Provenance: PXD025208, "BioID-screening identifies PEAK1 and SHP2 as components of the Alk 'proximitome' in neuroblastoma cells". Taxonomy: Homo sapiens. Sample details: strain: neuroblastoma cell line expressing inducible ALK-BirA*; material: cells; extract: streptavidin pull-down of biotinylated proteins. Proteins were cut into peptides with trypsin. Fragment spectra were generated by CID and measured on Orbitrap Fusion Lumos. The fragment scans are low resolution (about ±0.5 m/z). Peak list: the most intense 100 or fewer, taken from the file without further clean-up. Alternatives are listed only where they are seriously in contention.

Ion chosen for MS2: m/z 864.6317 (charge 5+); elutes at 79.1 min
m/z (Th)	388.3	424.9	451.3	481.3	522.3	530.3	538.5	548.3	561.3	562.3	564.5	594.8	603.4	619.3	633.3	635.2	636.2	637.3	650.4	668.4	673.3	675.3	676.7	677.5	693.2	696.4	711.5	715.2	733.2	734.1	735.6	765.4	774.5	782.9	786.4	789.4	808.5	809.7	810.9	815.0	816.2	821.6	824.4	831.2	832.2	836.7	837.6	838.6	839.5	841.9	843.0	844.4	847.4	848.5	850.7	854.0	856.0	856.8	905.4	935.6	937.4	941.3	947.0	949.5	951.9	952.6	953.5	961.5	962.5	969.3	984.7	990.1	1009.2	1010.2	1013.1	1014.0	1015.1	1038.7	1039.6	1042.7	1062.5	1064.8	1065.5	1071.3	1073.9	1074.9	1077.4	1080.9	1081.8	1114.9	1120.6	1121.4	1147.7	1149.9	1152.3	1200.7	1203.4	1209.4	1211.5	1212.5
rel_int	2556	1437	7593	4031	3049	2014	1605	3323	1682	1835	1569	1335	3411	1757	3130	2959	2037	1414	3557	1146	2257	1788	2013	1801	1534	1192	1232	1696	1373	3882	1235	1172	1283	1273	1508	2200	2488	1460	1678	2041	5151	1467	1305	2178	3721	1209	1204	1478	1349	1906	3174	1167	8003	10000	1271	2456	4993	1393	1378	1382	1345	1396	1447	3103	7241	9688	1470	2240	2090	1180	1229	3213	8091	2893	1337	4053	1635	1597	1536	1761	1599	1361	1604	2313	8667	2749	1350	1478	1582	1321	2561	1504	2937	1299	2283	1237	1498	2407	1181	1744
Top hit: [TMTpro]-GGEADNLDEFLK[TMTpro]EFENPEVPREDQQQQHQQR - 0.99
Mods: a TMTpro tag on the N-terminus and a TMTpro tag on K12 | Precursor error: +2.0 ppm | Explained intensity: 29% | Cleavages seen: 13 of 30 | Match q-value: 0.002 | From protein: Double-strand-break repair protein rad21 homolog (RAD21, O60216) | Protein positions: 407-437 | Order not fixed by the main ion series: G1-E3, D5-N6, D8-F10, L11-K12, P17-Q24, Q27-R31
Peak identities: [(696.4, "y5"), (824.4, "y6"), (952.6, "y7"), (951.9, "y15^2+"), (1009.2, "y16^2+"), (1073.9, "y17^2+"), (1211.5, "y19^2+"), (990.1, "y21^3+"), (548.3, "b3"), (619.3, "b4"), (848.5, "b6"), (961.5, "b7"), (949.5, "b12^2+"), (1014.0, "b13^2+"), (1152.3, "b15^2+"), (1209.4, "b16^2+"), (953.5, "y7 M+1")]